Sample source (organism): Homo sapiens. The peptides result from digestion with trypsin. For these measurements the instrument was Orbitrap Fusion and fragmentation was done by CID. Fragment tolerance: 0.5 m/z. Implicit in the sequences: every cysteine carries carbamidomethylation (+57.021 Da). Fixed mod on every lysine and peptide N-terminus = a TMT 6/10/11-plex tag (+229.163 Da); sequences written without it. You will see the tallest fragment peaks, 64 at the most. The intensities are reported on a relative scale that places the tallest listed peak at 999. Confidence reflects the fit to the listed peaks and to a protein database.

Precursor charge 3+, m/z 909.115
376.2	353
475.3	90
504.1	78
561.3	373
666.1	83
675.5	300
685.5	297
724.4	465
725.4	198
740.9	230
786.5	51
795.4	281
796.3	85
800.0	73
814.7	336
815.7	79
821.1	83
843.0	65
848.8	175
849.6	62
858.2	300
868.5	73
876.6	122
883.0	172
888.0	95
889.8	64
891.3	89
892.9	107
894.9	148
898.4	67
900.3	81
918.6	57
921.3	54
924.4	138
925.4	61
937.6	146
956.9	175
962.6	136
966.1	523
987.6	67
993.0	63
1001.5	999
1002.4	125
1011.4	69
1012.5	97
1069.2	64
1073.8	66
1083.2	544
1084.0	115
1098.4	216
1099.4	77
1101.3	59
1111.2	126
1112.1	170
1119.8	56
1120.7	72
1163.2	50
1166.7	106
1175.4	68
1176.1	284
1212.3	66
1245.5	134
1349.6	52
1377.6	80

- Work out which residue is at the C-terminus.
  K (lysine).

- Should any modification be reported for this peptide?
  No modifications to list.

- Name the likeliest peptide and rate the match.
  1) LFSHEGSSFQMFSSEAYGQK 0.99

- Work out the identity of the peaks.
  m/z 376.2: y1
m/z 561.3: y3
m/z 675.5: b10^2
m/z 724.4: y4
m/z 725.4: y4 13C
m/z 740.9: b11^2
m/z 795.4: y5
m/z 796.3: y5 13C
m/z 814.7: b12^2
m/z 858.2: b13^2
m/z 892.9: b14-17^2 or b14-18^2
m/z 900.3: b6
m/z 924.4: y6
m/z 925.4: y6 13C
m/z 956.9: b15-18^2
m/z 966.1: b15^2
m/z 987.6: b7
m/z 1001.5: b16^2
m/z 1011.4: y7
m/z 1083.2: b17^2
m/z 1098.4: y8
m/z 1099.4: y8 13C
m/z 1175.4: b19^2
m/z 1245.5: y9
m/z 1349.6: b10

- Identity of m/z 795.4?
  The peak at m/z 795.4 is y5: the last 5 residues (AYGQK), charge 1+.

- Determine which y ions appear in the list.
  y1, y3, y4, y5, y6, y7, y8 and y9.

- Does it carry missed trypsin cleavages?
  Missed cleavages: none.

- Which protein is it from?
  Melanotransferrin (MELTF, P08582), residues 302 to 321.